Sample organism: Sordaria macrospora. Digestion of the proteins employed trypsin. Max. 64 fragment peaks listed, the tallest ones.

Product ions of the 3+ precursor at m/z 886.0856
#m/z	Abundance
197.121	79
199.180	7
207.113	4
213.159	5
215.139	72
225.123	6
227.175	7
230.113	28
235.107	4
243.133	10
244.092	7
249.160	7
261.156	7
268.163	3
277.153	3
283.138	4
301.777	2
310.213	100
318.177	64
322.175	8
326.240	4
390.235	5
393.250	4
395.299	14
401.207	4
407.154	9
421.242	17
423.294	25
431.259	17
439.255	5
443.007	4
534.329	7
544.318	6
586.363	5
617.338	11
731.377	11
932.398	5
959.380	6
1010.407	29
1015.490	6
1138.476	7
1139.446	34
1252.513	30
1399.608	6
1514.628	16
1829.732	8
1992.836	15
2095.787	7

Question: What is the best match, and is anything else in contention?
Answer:
#1 EIPVLIYAGDADFIC(+305.07)NWLGNK (90%)

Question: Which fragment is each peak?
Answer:
y2: 261.156
y3: 318.177
y4: 431.259
y5: 617.338
y6: 731.377
y7: 1139.446
y9: 1399.608
y10: 1514.628
b2: 243.133
b4: 439.255
b2-18: 225.123
b3-18: 322.175
b4-18: 421.242
b5-18: 534.329
a2: 215.139
AGD internal: 244.092
IPV internal: 310.213
VLI internal: 326.240
LIY internal: 390.235
YAGD internal: 407.154
IPVL internal: 423.294

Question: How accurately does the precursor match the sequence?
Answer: theoretical_mz=886.0856; error=0.0 ppm.

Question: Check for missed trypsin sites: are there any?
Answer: It has none.